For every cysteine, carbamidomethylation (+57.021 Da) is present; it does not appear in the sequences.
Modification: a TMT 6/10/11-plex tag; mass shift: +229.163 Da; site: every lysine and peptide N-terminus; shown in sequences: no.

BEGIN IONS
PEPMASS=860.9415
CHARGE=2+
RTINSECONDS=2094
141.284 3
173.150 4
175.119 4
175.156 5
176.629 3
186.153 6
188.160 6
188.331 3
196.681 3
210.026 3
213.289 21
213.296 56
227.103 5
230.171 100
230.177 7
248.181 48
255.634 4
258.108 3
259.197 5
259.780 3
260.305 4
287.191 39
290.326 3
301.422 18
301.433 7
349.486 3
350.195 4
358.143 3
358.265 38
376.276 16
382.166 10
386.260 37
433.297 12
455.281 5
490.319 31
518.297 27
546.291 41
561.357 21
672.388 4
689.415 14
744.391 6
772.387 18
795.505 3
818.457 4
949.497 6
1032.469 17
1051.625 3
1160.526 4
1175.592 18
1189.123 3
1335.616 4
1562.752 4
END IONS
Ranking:
#1 GVCPEMEQAGGK [very high, 99%]
Formula: C66[13C]8H123N17[15N]2O23S2 | Monoisotopic mass: 1719.8690 Da | Cleavages seen: 10 of 11 | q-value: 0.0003 | Source protein: Metabotropic glutamate receptor 7 (Grm7, Q68ED2) | Protein positions: 435-446 | Taxon: Mus musculus
Fragment ions:
227.10 → int. PE
230.17 → whole tag
258.11 → int. EQ
259.20 → a1
287.19 → b1
358.14 → int. PEM
358.27 → a2
376.28 → y1
386.26 → b2
433.30 → y2
490.32 → y3
518.30 → a3
546.29 → b3
561.36 → y4
672.39 → y5-NH3
689.42 → y5
744.39 → a5
772.39 → b5
818.46 → y6
949.50 → y7
1032.47 → b7
1160.53 → b8
1175.59 → y9
1335.62 → y10

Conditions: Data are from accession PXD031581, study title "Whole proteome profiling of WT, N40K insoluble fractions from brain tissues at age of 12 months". Taxon: Mus musculus. Sample conditions: run type: fraction series; material: hippocampus; time: 12 months of age; extract: RIPA-insoluble fraction (8 M urea, 2% SDS); tmt mix: wild type and N40K transgenic; fraction: 34. Digestion of the proteins employed trypsin. Spectra were acquired by HCD fragmentation; the instrument was Q Exactive HF.